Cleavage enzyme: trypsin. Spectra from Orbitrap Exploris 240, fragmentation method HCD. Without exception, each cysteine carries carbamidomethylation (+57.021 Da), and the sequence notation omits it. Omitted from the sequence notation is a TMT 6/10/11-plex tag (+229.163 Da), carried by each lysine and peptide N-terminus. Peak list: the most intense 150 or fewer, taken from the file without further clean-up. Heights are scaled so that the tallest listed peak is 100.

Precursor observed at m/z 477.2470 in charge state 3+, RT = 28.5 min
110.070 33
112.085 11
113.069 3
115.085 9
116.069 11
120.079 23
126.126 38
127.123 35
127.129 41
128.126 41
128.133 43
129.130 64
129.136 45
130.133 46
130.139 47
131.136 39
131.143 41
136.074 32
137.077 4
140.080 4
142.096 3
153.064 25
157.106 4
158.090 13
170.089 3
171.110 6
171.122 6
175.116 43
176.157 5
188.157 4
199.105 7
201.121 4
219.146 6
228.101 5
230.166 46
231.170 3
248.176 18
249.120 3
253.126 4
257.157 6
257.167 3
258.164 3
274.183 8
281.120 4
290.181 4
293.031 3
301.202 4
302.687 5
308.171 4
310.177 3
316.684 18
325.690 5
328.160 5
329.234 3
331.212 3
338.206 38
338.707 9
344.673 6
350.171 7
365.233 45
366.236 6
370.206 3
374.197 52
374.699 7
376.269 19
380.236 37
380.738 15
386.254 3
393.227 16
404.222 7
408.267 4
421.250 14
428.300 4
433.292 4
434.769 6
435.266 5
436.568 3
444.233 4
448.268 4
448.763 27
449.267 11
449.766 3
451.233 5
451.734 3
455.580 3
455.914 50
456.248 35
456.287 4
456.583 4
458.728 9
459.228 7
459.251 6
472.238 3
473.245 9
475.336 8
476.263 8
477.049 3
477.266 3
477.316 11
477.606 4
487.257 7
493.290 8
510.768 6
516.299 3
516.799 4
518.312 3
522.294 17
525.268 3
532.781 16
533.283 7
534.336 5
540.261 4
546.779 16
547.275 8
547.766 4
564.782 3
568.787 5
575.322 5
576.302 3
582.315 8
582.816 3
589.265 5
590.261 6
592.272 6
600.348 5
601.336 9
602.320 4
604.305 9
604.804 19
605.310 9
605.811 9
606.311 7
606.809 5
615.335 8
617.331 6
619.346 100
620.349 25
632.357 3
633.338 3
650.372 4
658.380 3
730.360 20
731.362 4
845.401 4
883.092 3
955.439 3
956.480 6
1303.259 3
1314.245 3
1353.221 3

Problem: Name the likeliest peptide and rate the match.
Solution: YM[Oxidation]RDPTFVR
Confidence: very strong

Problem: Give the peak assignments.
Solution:
mz,ion
112.09,Imm-R-NH3
120.08,Imm-F
126.13,reporter
127.12,reporter
127.13,reporter
128.13,reporter
128.13,reporter
129.13,reporter
129.14,reporter
130.13,reporter
130.14,reporter
131.14,reporter
131.14,reporter
136.07,Imm-Y
137.08,Imm-Y M+1
157.11,y1-H2O
158.09,y1-NH3
175.12,y1
230.17,cleaved tag
231.17,cleaved tag M+1
257.16,y2-NH3
274.18,y2
310.18,y5++
365.23,a1
366.24,a1 M+1
393.23,b1
404.22,y3-NH3
421.25,y3
455.91,p-CH4SO+++
456.25,p-CH4SO+++ M+1
456.58,p-CH4SO+++ M+2
476.26,b2-CH4SO
477.27,b2-CH4SO M+1
522.29,y4
540.26,b2
601.34,y5-H2O
602.32,y5-NH3
619.35,y5
620.35,y5 M+1
632.36,b3-CH4SO

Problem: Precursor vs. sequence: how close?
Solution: Error -13.6 ppm vs. calculated m/z 477.2535.